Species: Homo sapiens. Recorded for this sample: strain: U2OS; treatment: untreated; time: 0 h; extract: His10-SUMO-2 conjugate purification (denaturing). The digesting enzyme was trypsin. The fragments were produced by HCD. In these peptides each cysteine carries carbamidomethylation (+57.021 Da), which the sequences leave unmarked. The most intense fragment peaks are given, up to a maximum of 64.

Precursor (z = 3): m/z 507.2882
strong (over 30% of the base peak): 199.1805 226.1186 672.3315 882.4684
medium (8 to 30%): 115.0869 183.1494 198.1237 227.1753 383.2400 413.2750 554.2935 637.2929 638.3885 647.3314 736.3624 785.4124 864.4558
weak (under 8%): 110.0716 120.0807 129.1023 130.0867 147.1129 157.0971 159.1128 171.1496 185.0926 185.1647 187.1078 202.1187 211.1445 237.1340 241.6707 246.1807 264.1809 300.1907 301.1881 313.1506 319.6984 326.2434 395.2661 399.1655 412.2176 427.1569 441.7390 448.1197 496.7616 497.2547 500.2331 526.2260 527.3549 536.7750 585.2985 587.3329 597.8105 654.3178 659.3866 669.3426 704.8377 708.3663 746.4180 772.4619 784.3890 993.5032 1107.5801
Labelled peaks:
110.0716  imm(H)
129.1023  y(1)-H2O
130.0867  y(1)-NH3
147.1129  y(1)
157.0971  internal SP-CO
159.1128  internal VS-CO
183.1494  internal PL-CO
185.0926  internal SP
187.1078  internal VS
198.1237  internal PQ-CO
199.1805  a(2)
211.1445  internal PL
226.1186  internal PQ
227.1753  b(2)
237.1340  internal HV
246.1807  y(2)
300.1907  internal IVS
313.1506  internal SPQ
326.2434  b(3)
383.2400  y(3)
395.2661  b(4)-H2O
412.2176  internal VSPQ
413.2750  b(4)
427.1569  internal SSDH
441.7390  y(8)++
496.7616  y(9)-H2O++
497.2547  y(9)-NH3++
500.2331  internal PLSSD
554.2935  y(10)++
585.2985  y(5)
597.8105  y(11)++
637.2929  internal PLSSDH
638.3885  b(6)
654.3178  y(6)-H2O
672.3315  y(6)
785.4124  y(7)
864.4558  y(8)-H2O
882.4684  y(8)
993.5032  y(9)-NH3
1107.5801  y(10)
Suggested sequence: IIVSPQPLSSDHVK, probability 99%
PTMs: none
Elemental formula: C68H114N18O21
Theoretical neutral mass: 1518.8406 Da
Precursor mass error: +1.4 ppm
Bond coverage: 10 of 13
Protein: Serine/threonine-protein kinase NLK (NLK, Q9UBE8)
Residues: 229-242
Protein's organism: Homo sapiens
Neutral mass: 1518.843 Da
Residues whose order the peaks leave open: P5-Q6, S10-D11